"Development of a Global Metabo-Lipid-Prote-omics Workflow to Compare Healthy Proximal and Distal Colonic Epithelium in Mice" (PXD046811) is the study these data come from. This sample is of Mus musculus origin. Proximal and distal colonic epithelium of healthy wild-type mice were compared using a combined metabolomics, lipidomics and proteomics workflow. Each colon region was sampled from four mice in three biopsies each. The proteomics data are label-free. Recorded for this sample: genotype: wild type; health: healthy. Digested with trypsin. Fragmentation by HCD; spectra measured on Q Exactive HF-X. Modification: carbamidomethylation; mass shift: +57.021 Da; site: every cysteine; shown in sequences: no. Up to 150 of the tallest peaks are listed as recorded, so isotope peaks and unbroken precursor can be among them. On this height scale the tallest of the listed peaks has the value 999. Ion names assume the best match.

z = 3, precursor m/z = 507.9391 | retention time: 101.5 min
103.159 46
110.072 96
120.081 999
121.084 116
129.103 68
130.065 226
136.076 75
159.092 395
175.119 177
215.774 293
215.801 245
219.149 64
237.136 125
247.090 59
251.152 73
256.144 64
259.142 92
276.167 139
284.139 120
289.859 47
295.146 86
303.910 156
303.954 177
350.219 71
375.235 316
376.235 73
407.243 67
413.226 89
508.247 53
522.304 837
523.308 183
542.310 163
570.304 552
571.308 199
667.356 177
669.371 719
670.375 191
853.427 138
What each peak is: 175.119 is y1 +R | 276.167 is y2 +T | 375.235 is y3 +V | 522.304 is y4 +F | 669.371 is y5 +F | 237.136 is b2 +VH | 350.219 is b3 +L | 407.243 is b4 +G | 570.304 is b5 +Y | 667.356 is b6 +P | 853.427 is b7 +W | 259.142 is y2-NH3 | 542.310 is a5 | 251.152 is int. HL | 256.144 is int. PW-CO | 284.139 is int. PW | 295.146 is int. FF | 110.072 is imm H | 120.081 is imm F | 136.076 is imm Y | 159.092 is imm W | 121.084 is imm F isotope | 376.235 is y3 isotope | 523.308 is y4 isotope | 571.308 is b5 isotope | 670.375 is y5 isotope
Interpretation: VHLGYPWFFVTR
Probability: 99%
Alternative assignments: none found
Formula: C77H104N18O15
Calculated mass: 1520.7929 Da
Explained intensity: 80%
Bond coverage: 10 of 11
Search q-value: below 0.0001
Observed mass: 1520.795 Da
Stretches of unproven order: V1-H2